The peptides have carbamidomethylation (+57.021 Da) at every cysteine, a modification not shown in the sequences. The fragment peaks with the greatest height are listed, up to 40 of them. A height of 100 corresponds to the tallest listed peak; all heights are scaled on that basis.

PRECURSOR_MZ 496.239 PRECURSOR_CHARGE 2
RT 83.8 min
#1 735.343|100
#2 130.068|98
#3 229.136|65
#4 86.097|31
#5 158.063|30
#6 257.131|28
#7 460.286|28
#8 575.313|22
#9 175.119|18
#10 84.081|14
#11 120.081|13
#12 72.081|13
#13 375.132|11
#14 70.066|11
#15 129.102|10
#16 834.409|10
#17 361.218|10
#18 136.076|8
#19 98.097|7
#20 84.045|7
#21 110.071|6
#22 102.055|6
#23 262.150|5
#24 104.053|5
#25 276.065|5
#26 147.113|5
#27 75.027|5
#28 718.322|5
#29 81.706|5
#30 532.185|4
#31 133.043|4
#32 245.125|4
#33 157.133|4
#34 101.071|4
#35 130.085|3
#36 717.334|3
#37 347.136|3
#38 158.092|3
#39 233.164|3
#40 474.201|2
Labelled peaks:
  175.12 y1+ +R
  262.15 y2+ +S
  361.22 y3+ +V
  460.29 y4+ +V
  575.31 y5+ +D
  735.34 y6+ +C
  834.41 y7+ +V
  158.06 b1+ +(+26)-M
  257.13 b2+ +V
  532.19 b4+ +CD
  158.09 y1-NH3+
  245.13 y2-NH3+
  717.33 y6-H2O+
  718.32 y6-NH3+
  130.07 a1+
  229.14 a2+
  276.07 internal-CD
  375.13 internal-VCD
  474.20 internal-VCDV
  72.08 imm V
  104.05 imm M
  133.04 imm C(cam)
Peptide call: (+26)-MVCDVVSR
How sure: 0.85
Lower-ranked matches: other - 0.15
PTMs: an acetaldehyde adduct on the N-terminus
Calculated mass: 990.4627 Da
Matched intensity: 77%
Cleavages seen: 7 of 7
Observed mass: 990.463 Da
Stretches of unproven order: none

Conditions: The sample under study is from Mus musculus. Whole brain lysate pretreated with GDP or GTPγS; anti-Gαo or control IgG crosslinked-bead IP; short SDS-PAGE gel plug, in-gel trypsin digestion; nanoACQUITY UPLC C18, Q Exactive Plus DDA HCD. Recorded for this sample: material: whole brain lysate immunoprecipitate; treatment: anti-Gαo IP, GTPγS; dose: 100 µM nucleotide; extract: gel plug in-gel tryptic digest. Enzymatic digestion was performed using trypsin. Mass spectrometer Q Exactive Plus, fragmentation HCD.